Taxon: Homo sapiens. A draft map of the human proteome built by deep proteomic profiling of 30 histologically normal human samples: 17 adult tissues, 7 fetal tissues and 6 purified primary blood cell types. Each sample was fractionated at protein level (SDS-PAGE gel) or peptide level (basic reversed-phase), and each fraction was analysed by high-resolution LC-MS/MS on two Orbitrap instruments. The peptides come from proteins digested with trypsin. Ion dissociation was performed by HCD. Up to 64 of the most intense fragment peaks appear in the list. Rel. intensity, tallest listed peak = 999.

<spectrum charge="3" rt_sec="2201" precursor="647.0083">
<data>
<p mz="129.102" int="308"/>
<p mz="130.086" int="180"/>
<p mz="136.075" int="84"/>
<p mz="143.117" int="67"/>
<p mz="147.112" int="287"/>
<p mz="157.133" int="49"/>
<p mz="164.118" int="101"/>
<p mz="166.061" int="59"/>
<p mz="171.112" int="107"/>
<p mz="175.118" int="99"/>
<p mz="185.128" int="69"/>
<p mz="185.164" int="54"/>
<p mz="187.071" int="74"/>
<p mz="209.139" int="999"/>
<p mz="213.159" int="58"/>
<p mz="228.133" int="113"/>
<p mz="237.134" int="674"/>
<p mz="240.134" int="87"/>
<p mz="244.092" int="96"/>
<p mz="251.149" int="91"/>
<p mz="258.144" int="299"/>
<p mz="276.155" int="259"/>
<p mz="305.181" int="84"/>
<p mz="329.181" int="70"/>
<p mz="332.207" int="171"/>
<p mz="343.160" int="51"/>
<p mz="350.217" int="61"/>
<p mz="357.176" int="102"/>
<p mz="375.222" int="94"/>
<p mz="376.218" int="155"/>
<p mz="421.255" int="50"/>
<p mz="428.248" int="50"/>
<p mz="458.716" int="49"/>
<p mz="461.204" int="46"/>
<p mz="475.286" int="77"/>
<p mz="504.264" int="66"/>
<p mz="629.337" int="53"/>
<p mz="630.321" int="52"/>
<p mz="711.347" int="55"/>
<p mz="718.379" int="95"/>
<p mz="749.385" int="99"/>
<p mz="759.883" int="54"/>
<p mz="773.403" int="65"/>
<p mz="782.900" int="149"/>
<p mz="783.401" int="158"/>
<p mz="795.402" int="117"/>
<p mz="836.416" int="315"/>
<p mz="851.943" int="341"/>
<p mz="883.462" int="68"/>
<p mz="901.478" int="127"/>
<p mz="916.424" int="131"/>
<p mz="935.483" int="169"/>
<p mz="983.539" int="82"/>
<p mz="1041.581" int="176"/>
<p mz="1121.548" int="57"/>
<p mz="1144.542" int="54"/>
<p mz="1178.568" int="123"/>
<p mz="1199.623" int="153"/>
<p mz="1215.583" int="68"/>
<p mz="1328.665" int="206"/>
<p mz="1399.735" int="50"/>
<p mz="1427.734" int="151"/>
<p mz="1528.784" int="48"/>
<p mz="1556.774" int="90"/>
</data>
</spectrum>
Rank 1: HVLATLGERLTEDEVEK 99%
PTMs: none; Molecular formula: C83H139N23O30; Calculated monoisotopic mass: 1938.0058 Da; Error: -1.4 ppm; Intensity explained: 57%; Species: Homo sapiens; Stretches of unproven order: T5-D13
Fragment matches: a2 = 209.139; b2 = 237.134; y15^2 = 851.943; y1-H2O = 129.102; y2-H2O = 258.144; y1 = 147.112; y2 = 276.155; y1-NH3 = 130.086; b3-H2O = 332.207; b14^2 iso1 = 783.401; b14^2 = 782.900; y16^2 = 901.478; y14^2 = 795.402; internal-LG = 171.112; b13^2 = 718.379; y3 = 375.222; internal-GE = 187.071; internal-LA = 185.128; internal-LG-CO = 143.117; y4 = 504.264; b3 = 350.217; internal-VL = 213.159; y13^2 = 759.883; internal-VL-CO = 185.164; b4 = 421.255; internal-LA-CO = 157.133